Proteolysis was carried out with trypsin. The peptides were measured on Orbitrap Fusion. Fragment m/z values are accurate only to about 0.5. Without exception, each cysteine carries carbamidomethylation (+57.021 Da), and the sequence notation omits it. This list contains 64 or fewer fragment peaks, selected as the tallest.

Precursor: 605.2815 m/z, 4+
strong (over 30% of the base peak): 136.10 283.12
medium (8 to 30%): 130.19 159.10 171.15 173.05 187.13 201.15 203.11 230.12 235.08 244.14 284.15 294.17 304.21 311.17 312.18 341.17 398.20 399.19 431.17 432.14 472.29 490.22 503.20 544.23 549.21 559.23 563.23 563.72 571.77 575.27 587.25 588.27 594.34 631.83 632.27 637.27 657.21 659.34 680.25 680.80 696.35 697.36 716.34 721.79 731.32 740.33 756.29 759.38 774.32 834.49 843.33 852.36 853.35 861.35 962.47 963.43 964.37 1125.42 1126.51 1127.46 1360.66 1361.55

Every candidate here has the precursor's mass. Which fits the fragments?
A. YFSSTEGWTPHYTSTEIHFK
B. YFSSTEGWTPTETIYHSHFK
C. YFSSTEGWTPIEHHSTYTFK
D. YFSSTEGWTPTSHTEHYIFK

Candidate A, YFSSTEGWTPHYTSTEIHFK. Matched b and y ions stand at 15 for A, 10 for B, 12 for C and 8 for D.

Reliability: 0.99
Annotation: 136.10 imm. Y | 159.10 imm. W | 283.12 a2 | 294.17 y2 | 311.17 b2 | 398.20 b3 | 431.17 y3 | 544.23 y4 | 632.27 y10(2+) | 680.80 y11(2+) | 731.32 y12(2+) | 756.29 y6-18 | 774.32 y6 | 843.33 y7-18 or y14-18(2+) | 852.36 y14(2+) | 861.35 y7 | 962.47 y8 | 1125.42 y9